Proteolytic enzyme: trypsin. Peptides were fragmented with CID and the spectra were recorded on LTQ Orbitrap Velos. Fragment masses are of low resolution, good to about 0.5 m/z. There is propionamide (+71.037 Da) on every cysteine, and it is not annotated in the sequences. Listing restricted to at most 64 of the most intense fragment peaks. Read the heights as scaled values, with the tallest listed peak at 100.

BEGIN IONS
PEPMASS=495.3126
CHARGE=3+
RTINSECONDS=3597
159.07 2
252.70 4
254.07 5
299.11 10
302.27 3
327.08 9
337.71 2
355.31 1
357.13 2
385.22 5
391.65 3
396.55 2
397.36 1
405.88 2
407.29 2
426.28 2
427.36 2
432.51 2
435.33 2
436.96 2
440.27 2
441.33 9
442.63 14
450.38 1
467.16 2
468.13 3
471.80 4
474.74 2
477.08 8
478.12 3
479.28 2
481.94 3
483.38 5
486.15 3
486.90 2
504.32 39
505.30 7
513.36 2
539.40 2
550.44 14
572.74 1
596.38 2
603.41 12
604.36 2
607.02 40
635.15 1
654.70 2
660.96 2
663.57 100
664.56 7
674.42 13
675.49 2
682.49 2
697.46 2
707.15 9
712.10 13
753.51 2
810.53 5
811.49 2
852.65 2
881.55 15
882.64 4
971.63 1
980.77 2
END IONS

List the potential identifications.
ASLLKPSLAVPFLK, probability 0.99

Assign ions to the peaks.
252.70,y4(2+)
254.07,b3-H2O
302.27,y5(2+)
337.71,y6(2+)
385.22,b4
405.88,b8(2+)
441.33,b9(2+)
442.63,y12(3+)
481.94,b10-H2O(2+)
504.32,y4
505.30,y4 iso1
539.40,b11(2+)
550.44,y10(2+)
603.41,y5
604.36,y5 iso1
607.02,y11(2+)
663.57,y12(2+)
674.42,y6
675.49,y6 iso1
697.46,b7
707.15,y13(2+)
810.53,b8
811.49,b8 iso1
881.55,b9
882.64,b9 iso1
971.63,y9